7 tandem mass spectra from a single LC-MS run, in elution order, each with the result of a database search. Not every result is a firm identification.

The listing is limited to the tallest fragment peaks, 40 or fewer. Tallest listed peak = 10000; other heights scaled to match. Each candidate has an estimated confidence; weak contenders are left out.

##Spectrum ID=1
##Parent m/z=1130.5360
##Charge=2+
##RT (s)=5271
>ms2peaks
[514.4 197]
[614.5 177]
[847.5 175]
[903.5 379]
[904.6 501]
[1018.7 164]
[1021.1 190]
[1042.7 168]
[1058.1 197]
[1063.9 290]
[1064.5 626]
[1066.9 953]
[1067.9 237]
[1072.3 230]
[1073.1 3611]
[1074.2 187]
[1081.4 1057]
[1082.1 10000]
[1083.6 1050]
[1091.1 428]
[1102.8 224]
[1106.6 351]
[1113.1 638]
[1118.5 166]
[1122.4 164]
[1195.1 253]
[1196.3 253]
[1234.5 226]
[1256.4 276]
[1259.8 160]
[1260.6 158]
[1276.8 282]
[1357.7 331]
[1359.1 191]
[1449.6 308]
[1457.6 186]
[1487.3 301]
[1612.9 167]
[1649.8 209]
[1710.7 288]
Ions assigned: {"903.5": "y9", "1357.7": "b10", "1081.4": "prec-H3PO4++"}
Proposed sequence: [TMT6plex]-QSSVTSQS[Phospho]QDVASLSSPSR - 20%; or [TMT6plex]-QSSVTS[Phospho]QSQDVASLSSPSR - 15%; or [TMT6plex]-QSSVT[Phospho]SQSQDVASLSSPSR - 10%; or [TMT6plex]-QS[Phospho]SVTSQSQDVASLSSPSR - 5%; or something unlisted - 50%
Localization is not certain.

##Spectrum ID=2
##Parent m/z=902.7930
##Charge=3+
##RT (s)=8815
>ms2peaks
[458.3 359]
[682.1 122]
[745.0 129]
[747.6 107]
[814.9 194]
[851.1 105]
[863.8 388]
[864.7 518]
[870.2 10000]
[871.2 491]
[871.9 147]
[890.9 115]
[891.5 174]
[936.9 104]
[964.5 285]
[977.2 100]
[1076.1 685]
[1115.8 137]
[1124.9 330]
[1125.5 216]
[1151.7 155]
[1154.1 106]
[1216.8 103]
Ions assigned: {"1124.9": "y20++", "458.3": "b2 +[TMT6plex]-LD", "1076.1": "y20-H3PO4++", "870.2": "prec-H3PO4+++"}
Proposed sequence: [TMT6plex]-LDPAQSAS[Phospho]RENLLEEQGSIALR - 45%; or [TMT6plex]-LDPAQS[Phospho]ASRENLLEEQGSIALR - 40%; or [TMT6plex]-LDPAQSASRENLLEEQGS[Phospho]IALR - 5%
Localization is not certain.

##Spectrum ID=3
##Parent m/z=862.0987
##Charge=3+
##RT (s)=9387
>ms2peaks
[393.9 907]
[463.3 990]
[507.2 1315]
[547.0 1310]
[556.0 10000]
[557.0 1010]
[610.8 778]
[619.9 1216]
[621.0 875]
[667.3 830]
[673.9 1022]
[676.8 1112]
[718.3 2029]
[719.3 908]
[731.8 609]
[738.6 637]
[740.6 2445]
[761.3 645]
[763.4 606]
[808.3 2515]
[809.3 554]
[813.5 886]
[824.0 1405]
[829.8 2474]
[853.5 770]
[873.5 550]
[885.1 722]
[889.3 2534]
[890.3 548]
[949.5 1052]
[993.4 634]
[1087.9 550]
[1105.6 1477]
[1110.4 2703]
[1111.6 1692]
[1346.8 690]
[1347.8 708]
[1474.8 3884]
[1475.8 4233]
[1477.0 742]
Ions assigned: {"463.3": "y2 +SK[TMT6plex]", "718.3": "y5 +PSA", "1110.4": "y8 +PQS[Phospho]", "556.0": "y8++", "619.9": "y9++ +Q", "676.8": "y10++ +L", "740.6": "y11++ +Q", "889.3": "y14++ +PSI", "808.3": "b5", "1105.6": "b8 +PSI", "1346.8": "b10 +QL", "673.9": "b10++", "1474.8": "b11 +Q", "610.8": "y9-H2O++", "507.2": "y7++ or y8-H3PO4++", "667.3": "y10-H2O++ or a4", "829.8": "prec-H3PO4+++", "719.3": "y5 isotope", "809.3": "b5 isotope", "1111.6": "y8 isotope", "1347.8": "b10 isotope", "1475.8": "b11 isotope"}
Proposed sequence: [TMT6plex]-SNS[Phospho]PLPSIQLQPQS[Phospho]PSASK[TMT6plex] - 90%; or [TMT6plex]-S[Phospho]NSPLPSIQLQPQS[Phospho]PSASK[TMT6plex] - 5%
Localization is not certain.

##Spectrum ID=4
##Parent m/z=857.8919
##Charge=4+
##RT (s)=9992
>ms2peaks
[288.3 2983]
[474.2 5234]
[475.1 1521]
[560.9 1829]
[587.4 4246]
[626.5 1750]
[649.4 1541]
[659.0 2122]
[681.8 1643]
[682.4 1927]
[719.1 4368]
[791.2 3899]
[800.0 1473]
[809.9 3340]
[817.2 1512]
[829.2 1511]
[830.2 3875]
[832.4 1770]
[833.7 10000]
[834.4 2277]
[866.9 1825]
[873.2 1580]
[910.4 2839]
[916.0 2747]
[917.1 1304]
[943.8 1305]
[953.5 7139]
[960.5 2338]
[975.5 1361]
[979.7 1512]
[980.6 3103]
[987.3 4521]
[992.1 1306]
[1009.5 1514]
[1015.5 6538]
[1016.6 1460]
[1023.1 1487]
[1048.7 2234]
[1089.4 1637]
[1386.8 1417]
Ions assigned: {"288.3": "y2 +LR", "474.2": "y4 +GE", "587.4": "y5 +L", "960.5": "y8 +EDE", "1089.4": "y9 +E", "560.9": "b8++", "987.3": "b15++", "817.2": "b13-H3PO4++", "833.7": "prec-H3PO4++++", "475.1": "y4 isotope"}
Proposed sequence: [TMT6plex]-AVQHLQTISNLS[Phospho]ENQAS[Phospho]EEEDELGELR - 35%; or [TMT6plex]-AVQHLQTIS[Phospho]NLSENQAS[Phospho]EEEDELGELR - 25%; or [TMT6plex]-AVQHLQTIS[Phospho]NLS[Phospho]ENQASEEEDELGELR - 15%; or [TMT6plex]-AVQHLQT[Phospho]ISNLSENQAS[Phospho]EEEDELGELR - 5%; or something unlisted - 20%
Localization is not certain.

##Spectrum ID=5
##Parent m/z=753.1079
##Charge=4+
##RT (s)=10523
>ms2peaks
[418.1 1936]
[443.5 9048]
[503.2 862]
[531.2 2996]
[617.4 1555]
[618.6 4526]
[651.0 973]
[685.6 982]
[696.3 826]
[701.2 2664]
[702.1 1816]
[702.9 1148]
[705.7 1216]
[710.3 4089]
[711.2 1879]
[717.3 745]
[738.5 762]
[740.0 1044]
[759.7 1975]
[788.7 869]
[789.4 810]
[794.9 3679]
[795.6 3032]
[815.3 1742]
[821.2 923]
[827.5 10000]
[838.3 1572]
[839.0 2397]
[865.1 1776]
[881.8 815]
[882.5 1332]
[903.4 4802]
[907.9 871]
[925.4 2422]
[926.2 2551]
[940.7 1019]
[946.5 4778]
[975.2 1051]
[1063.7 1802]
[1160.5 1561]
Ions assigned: {"788.7": "y5", "443.5": "y6++ +P", "618.6": "y9++ +PPR", "794.9": "y12++ +ADS[Phospho]", "838.3": "y13++ +S", "881.8": "y14++ +S", "925.4": "y15++ +S", "617.4": "y15+++", "975.2": "y16++ +V", "717.3": "y18+++ +SL", "827.5": "y21+++ +DQS", "865.1": "y22+++ +I", "903.4": "y23+++ +D", "946.5": "y24+++ +E", "418.1": "b3 +[Acetyl]-MED", "531.2": "b4 +I", "1160.5": "b10", "710.3": "y11-H3PO4++", "503.2": "a4"}
Proposed sequence: [Acetyl]-MEDIDQSSLVSSSADS[Phospho]PPRPPPAFK[TMT6plex] - 99%

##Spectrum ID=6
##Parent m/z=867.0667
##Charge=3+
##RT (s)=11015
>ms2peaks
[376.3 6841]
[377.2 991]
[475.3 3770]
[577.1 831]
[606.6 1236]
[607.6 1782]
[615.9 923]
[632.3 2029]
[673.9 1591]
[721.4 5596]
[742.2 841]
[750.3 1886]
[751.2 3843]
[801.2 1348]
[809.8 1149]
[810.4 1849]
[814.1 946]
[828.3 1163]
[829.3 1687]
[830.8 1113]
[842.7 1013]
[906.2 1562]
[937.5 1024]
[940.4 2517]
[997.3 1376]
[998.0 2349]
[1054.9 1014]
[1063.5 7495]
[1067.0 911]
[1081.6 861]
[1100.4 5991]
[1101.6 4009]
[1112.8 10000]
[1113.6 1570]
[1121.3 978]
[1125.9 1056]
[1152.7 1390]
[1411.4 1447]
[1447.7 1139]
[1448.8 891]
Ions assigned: {"376.3": "y1 +K[TMT6plex]", "475.3": "y2 +V", "721.4": "y4 +DM", "1152.7": "y9", "577.1": "y9++", "750.3": "y12++ +PSY", "1100.4": "b8", "1447.7": "b11 +PSY", "809.8": "b14++ +GGG", "940.4": "b16++ +LF", "997.3": "b17++ +D", "1112.8": "b19++ +MV", "377.2": "y1 isotope", "1101.6": "b8 isotope", "1448.8": "b11 isotope"}
Proposed sequence: [TMT6plex]-GASS[Phospho]PDM[Oxidation]EPSYGGGLFDMVK[TMT6plex] - 70%; or [TMT6plex]-GAS[Phospho]SPDM[Oxidation]EPSYGGGLFDMVK[TMT6plex] - 15%
Localization is not certain.

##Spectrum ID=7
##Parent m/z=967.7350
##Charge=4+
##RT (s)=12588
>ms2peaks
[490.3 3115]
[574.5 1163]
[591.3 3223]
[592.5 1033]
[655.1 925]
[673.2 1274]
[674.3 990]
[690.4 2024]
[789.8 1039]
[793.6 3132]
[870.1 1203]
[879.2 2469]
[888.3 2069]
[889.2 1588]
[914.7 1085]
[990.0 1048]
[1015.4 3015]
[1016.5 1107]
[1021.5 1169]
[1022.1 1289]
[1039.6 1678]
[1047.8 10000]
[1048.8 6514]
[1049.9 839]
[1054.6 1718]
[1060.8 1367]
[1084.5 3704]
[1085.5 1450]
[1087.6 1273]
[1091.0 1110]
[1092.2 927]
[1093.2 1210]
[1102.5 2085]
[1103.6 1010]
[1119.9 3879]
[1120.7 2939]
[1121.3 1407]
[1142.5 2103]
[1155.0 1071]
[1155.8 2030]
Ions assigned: {"490.3": "y2 +NK[TMT6plex]", "591.3": "y3 +T", "690.4": "y4 +V", "793.6": "y11++", "1047.8": "y16++", "1091.0": "y17++ +S", "1119.9": "y18++ +G", "1155.0": "y19++ +A", "1015.4": "b6", "1102.5": "b7 +S", "888.3": "b15++", "1021.5": "b18++ +PGL", "1142.5": "b20++ +QI", "1084.5": "b7-H2O", "1093.2": "b20-H3PO4++", "1016.5": "b6 isotope", "1103.6": "b7 isotope"}
Proposed sequence: [TMT6plex]-LQS[Phospho]TEFSPSGSEAGSPGLQIYPYEMLVVTNK[TMT6plex] - 30%; or [TMT6plex]-LQSTEFS[Phospho]PSGSEAGSPGLQIYPYEMLVVTNK[TMT6plex] - 30%; or [TMT6plex]-LQST[Phospho]EFSPSGSEAGSPGLQIYPYEMLVVTNK[TMT6plex] - 15%; or [TMT6plex]-LQSTEFSPS[Phospho]GSEAGSPGLQIYPYEMLVVTNK[TMT6plex] - 5%; or something unlisted - 20%
Localization is not certain.

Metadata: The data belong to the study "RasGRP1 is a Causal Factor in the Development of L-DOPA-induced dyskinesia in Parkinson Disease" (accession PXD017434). The biological source of the sample is Mus musculus. The study asks how striatal RasGRP1 contributes to L-DOPA-induced dyskinesia in a 6-hydroxydopamine lesioned mouse model of Parkinson disease. Striatum from wild type and RasGRP1 knockout mice treated with L-DOPA was analysed by TMT-labelled phosphoproteomics, with both genotypes multiplexed in each plex. The peptides result from digestion with trypsin. Instrument: Orbitrap Fusion, CID. Fragment m/z values are accurate only to about 0.5.